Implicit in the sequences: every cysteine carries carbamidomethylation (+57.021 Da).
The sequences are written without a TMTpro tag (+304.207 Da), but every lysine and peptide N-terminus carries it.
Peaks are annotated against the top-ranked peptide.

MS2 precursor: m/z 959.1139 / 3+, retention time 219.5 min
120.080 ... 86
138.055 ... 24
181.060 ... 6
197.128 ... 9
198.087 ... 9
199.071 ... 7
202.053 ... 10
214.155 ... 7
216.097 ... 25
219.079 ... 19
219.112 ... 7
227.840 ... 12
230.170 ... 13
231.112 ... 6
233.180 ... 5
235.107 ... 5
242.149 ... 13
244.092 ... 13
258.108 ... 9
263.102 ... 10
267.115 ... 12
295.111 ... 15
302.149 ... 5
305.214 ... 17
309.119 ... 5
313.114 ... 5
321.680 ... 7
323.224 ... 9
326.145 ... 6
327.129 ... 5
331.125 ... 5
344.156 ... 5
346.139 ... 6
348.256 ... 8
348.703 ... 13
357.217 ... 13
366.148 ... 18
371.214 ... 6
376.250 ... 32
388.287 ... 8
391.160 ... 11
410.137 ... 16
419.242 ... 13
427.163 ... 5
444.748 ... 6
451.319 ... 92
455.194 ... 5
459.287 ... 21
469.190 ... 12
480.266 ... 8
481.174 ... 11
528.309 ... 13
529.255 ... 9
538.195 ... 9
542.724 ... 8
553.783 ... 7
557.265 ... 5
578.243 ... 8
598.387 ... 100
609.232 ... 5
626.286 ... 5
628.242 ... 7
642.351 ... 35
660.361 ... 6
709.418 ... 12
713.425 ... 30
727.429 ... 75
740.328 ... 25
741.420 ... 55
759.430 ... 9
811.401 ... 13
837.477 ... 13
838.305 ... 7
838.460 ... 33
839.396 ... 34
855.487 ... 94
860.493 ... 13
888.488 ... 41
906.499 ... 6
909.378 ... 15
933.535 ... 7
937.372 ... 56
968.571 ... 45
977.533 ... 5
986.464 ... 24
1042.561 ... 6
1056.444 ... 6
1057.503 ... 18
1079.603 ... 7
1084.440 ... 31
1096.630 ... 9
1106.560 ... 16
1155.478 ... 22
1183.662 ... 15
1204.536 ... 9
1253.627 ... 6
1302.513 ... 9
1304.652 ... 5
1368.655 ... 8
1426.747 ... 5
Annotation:
y1	451.319
y2	598.387
y3	727.429
y4	855.487
y5	968.571
y6	1096.630
y7	1183.662
y9	1426.747
b1	376.250
b2	557.265
b4	838.305
b5	937.372
b6	1084.440
b7	1155.478
b8	1302.513
y3-H2O	709.418
y4-H2O	837.477
y4-NH3	838.460
y4-H2O^2	419.242
y6-NH3	1079.603
b2-H3PO4	459.287
b3-H3PO4	626.286
b4-H3PO4	740.328
b5-H3PO4	839.396
b6-H3PO4	986.464
b7-H3PO4	1057.503
b8-H3PO4	1204.536
a1	348.256
a5	909.378
a6	1056.444
int QS-H2O	198.087
int QI-CO	214.155
int QS	216.097
int AM(ox)	219.079
int FA	219.112
int FD-CO	235.107
int QI	242.149
int DQ	244.092
int QE	258.108
int FD	263.102
int M(ox)F-CO	267.115
int M(ox)F	295.111
int DQS-H2O	313.114
int QSQ-H2O	326.145
int DQS	331.125
int QSQ	344.156
int FAM(ox)	366.148
int FDQ	391.160
int M(ox)FD	410.137
int AM(ox)FD	481.174
int M(ox)FDQ	538.195
immonium F	120.080
whole tag	305.214
Proposed sequence: AT(ph)S(ph)NVFAM(ox)FDQSQIQEFK
Confidence: 0.99
Mods: phosphorylation on T2, phosphorylation on S3 and oxidation on M8
Formula: C109[13C]14H191N25[15N]4O43P2S
Calculated monoisotopic mass: 2874.3198 Da
Error: +0.0 ppm
Share of listed intensity explained: 69%
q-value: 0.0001
Precursor neutral mass: 2874.320 Da
Order not shown by the fragments: S3-N4, D10-Q11

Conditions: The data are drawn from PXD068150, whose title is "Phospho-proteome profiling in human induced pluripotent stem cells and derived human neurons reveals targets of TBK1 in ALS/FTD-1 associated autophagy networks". The sample comes from Homo sapiens. Recorded for this sample: method: TMTpro 18-plex, Orbitrap HCD MS2. Peptides were generated by digestion with trypsin. Frag. method: HCD.